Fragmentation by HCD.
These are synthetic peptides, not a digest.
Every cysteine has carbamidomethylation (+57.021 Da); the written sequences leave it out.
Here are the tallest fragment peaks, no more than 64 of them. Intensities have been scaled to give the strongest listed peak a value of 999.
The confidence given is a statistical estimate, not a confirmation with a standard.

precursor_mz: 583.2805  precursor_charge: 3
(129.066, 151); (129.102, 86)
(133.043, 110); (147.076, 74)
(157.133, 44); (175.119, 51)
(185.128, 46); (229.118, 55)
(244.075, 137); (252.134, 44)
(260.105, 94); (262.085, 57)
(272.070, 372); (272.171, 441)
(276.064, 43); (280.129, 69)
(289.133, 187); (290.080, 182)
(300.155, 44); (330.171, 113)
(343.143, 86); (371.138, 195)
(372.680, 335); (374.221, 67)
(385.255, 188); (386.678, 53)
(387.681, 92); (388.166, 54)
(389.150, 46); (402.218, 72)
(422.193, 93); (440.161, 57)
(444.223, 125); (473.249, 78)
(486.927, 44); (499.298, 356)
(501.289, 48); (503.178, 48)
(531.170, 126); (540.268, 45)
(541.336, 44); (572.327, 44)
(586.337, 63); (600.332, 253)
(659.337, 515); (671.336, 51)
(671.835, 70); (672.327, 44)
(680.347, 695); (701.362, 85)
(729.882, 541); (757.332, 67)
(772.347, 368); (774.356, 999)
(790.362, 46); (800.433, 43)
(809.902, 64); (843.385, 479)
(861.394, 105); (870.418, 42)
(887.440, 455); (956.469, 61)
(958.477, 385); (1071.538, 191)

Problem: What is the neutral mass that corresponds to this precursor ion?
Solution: It is 1746.820 Da, since (m/z − 1.00728) × 3 gives that value.

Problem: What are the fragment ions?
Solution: 175.119 is y1 +R, 272.171 is y2 +P, 385.255 is y3 +L, 499.298 is y4 +N, 330.171 is y5++ +C, 774.356 is y6 +D, 387.681 is y6++, 887.440 is y7 +L, 444.223 is y7++, 958.477 is y8 +A, 600.332 is y10++ +KI, 680.347 is y11++ +C, 729.882 is y12++ +V, 486.927 is y12+++, 809.902 is y13++ +C, 540.268 is y13+++, 290.080 is b2 +EC, 389.150 is b3 +V, 790.362 is b6 +CKI, 861.394 is b7 +A, 757.332 is y6-NH3, 870.418 is y7-NH3, 671.336 is y11-H2O++, 671.835 is y11-NH3++, 272.070 is b2-H2O, 371.138 is b3-H2O, 531.170 is b4-H2O, 772.347 is b6-H2O, 386.678 is b6-H2O++, 843.385 is b7-H2O, 422.193 is b7-H2O++, 956.469 is b8-H2O, 262.085 is a2, 157.133 is internal IA-CO, 185.128 is internal IA, 229.118 is internal LD, 260.105 is internal CV, 276.064 is internal DC, 289.133 is internal CK, 300.155 is internal ALD, 388.166 is internal CNL, 402.218 is internal CKI, 501.289 is internal VCKI, 133.043 is imm. C(cam)

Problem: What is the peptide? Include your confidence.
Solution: ECVCKIALDCNLPR
Est. probability: 99%